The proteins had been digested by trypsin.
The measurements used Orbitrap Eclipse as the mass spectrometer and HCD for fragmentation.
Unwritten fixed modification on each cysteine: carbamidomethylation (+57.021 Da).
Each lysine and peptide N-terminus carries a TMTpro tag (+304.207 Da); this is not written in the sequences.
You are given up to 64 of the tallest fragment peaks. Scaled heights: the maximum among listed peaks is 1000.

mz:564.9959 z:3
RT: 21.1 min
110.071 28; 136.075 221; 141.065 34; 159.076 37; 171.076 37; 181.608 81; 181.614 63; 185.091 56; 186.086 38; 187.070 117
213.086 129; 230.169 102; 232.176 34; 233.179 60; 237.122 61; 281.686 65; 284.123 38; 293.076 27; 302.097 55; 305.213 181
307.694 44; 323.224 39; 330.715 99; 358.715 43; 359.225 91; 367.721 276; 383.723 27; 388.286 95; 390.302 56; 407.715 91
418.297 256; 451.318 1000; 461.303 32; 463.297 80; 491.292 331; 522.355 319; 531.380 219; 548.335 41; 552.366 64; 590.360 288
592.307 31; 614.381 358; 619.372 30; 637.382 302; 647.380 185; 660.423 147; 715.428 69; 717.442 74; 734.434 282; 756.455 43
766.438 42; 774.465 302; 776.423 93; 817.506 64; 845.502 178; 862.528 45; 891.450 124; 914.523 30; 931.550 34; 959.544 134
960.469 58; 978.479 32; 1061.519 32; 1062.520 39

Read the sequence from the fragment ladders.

In neutral form, the 3+ precursor at m/z 564.9959 has a mass of 1691.966 Da.

y series read C-terminus first; origin at water plus a proton (19.018):
y1 451.318: +432.300 = K(+304.21)
y2 522.355: +71.037 = A
y3 637.382: +115.027 = D
y4 734.434: +97.052 = P
Taking the last y ion from MH+ leaves 958.54 = a gap of unknown composition

We read the b series from the N-terminus, starting from a proton (1.007):
b1 418.297: +417.290 = L/I with the terminal +304.21
b2 531.380: +113.083 = L/I
b3 660.423: +129.043 = E
b4 717.442: +57.019 = G
b5 774.465: +57.023 = G
b6 845.502: +71.037 = A
b7 959.544: +114.042 = N

Spectrum assigned to LLEGGANPDAK (calc. 1691.970 Da). The mass differences alone cannot distinguish L from I.

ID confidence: 99%
Peak annotations: 159.076 [int(EG-CO)]; 185.091 [int(PD-CO)]; 186.086 [int(AN)]; 187.070 [int(EG)]; 213.086 [int(PD)]; 284.123 [int(PDA)]; 305.213 [whole tag]; 358.715 [y4-H2O^2]; 367.721 [y4^2]; 390.302 [a1]; 418.297 [b1]; 451.318 [y1]; 522.355 [y2]; 531.380 [b2]; 619.372 [y3-H2O]; 637.382 [y3]; 660.423 [b3]; 717.442 [b4]; 734.434 [y4]; 756.455 [b5-H2O]; 774.465 [b5]; 817.506 [a6]; 845.502 [b6]; 931.550 [a7]; 959.544 [b7]